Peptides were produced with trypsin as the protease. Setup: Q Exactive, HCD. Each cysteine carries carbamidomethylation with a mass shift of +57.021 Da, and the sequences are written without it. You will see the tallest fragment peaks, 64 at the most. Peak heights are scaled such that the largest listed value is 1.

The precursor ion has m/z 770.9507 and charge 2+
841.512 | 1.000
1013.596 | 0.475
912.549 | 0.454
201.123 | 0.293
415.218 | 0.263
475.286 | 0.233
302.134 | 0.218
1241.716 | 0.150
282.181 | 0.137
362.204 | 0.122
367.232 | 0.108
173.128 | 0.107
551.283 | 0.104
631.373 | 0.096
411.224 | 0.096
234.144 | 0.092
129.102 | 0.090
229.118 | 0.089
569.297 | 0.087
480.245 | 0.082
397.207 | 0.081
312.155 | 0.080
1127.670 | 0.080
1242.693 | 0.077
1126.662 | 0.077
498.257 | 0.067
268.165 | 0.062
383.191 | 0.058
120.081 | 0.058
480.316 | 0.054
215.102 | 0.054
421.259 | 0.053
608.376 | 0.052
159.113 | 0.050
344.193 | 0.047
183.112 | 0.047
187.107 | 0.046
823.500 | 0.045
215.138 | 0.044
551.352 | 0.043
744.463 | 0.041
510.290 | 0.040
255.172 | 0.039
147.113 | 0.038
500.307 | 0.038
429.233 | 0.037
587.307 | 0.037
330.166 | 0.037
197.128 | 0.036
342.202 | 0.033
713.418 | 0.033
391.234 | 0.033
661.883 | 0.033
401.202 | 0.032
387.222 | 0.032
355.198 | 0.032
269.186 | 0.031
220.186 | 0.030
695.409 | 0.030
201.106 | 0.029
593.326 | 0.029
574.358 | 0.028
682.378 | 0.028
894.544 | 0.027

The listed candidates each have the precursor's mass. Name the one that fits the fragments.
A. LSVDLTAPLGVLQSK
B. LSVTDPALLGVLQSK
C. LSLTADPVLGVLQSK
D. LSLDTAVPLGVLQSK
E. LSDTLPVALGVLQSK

Candidate A: LSVDLTAPLGVLQSK.

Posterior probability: 0.99
Identified fragments:
841.512 y8
1013.596 y10
912.549 y9
201.123 b2
415.218 b4
475.286 y4
302.134 int. SVD
1241.716 y12
282.181 b3-H2O
362.204 y3
367.232 int. PLGV
173.128 a2
631.373 y6
234.144 y2
129.102 y1-H2O
229.118 int. DL
397.207 b4-H2O
312.155 int. DLT-H2O
268.165 int. PLG
480.316 int. PLGVL
215.102 int. VD
421.259 y8++
608.376 int. PLGVLQ
159.113 int. SV-CO
344.193 y3-H2O
183.112 b2-H2O
187.107 int. SV
823.500 y8-H2O
215.138 int. LT
744.463 y7
510.290 b5-H2O
147.113 y1
429.233 int. VDLT
330.166 int. DLT
197.128 int. LT-H2O
661.883 y13-H2O++
401.202 int. DLTA
387.222 a4
574.358 y5
682.378 b7-H2O
894.544 y9-H2O